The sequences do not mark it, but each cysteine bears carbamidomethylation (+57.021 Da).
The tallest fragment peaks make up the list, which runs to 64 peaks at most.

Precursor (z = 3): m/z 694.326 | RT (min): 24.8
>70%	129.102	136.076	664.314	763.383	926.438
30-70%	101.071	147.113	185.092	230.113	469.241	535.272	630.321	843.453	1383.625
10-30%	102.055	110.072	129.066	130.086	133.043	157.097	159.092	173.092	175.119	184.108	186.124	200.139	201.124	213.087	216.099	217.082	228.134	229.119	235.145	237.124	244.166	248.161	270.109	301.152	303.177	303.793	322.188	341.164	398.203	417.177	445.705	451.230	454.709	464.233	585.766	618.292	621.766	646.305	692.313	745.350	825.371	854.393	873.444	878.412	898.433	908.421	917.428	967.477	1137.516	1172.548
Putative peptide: GATPN[+0.9840]GKAPDGSTYVEASETK (85%) or other (15%)
Cleavages seen: 11 of 20 | Measured neutral mass: 2079.956 Da | Order taken from the database: G1-A2, P4-A8, D10-T13, S18-E19
Fragment assignments: 926.438: y8, 763.383: y7, 664.314: y6, 129.102: y1-H2O, 136.076: imm(Y), 230.113: b3, 535.272: y5, 147.113: y1, 1383.625: y13, 185.092: internal PN[+0.9840]-CO, 469.241: internal PN[+0.9840]GKA, 101.071: a2, 248.161: y2, 213.087: internal PN[+0.9840], 130.086: y1-NH3, 270.109: internal PN[+0.9840]G, 464.233: y4, 186.124: internal GK, 173.092: internal AT, 398.203: b9²⁺, 129.066: b2, 1137.516: b13-H2O, 200.139: internal KA, 229.119: internal VE, 201.124: internal VE-CO, 646.305: y6-H2O, 692.313: y13²⁺, 217.082: internal SE, 102.055: imm(E), 341.164: b8-NH3²⁺, 301.152: internal N[+0.9840]GK

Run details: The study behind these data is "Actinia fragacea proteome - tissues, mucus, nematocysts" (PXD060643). Sample species: Actinia fragacea. The sample: extract: SDT buffer protein extract, trypsin digest. The protein sample was treated with trypsin for digestion. Which instrument and fragmentation? Q Exactive HF and HCD.